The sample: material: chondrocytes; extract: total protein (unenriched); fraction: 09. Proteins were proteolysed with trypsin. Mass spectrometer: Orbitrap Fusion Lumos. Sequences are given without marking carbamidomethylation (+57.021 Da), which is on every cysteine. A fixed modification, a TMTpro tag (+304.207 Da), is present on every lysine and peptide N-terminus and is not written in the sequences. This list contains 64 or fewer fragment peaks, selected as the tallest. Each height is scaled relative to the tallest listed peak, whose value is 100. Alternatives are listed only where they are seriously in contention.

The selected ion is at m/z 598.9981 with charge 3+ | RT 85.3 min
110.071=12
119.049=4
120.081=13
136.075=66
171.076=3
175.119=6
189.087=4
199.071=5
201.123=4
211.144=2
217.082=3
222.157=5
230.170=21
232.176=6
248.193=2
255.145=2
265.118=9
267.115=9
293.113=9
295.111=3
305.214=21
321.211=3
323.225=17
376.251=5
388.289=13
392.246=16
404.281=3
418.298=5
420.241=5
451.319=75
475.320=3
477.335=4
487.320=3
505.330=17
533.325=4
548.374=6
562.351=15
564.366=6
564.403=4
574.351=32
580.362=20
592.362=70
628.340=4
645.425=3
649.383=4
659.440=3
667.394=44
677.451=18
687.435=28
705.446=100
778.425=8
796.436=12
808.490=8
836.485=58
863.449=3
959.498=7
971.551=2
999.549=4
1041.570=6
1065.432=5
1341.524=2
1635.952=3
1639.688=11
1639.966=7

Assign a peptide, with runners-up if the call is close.
SLSLMYESEK (confidence 0.99)

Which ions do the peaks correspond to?
| m/z | ion |
|---|---|
| 451.32 | y1 |
| 580.36 | y2 |
| 667.39 | y3 |
| 796.44 | y4 |
| 959.50 | y5 |
| 392.25 | b1 |
| 505.33 | b2 |
| 592.36 | b3 |
| 705.45 | b4 |
| 836.49 | b5 |
| 999.55 | b6 |
| 562.35 | y2-H2O |
| 649.38 | y3-H2O |
| 778.43 | y4-H2O |
| 487.32 | b2-H2O |
| 574.35 | b3-H2O |
| 687.44 | b4-H2O |
| 477.34 | a2 |
| 564.37 | a3 |
| 677.45 | a4 |
| 808.49 | a5 |
| 971.55 | a6 |
| 189.09 | int(ES-CO) |
| 199.07 | int(ES-H2O) |
| 201.12 | int(LS) |
| 217.08 | int(ES) |
| 265.12 | int(YE-CO) |
| 267.12 | int(MY-CO) |
| 293.11 | int(YE) |
| 295.11 | int(MY) |
| 136.08 | imm Y |
| 305.21 | whole tag |

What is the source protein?
Synaptosomal-associated protein 29 (Snap29, Q9ERB0), residues 63 to 72.

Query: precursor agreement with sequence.
We calculate m/z 598.9983, so the error is -0.3 ppm.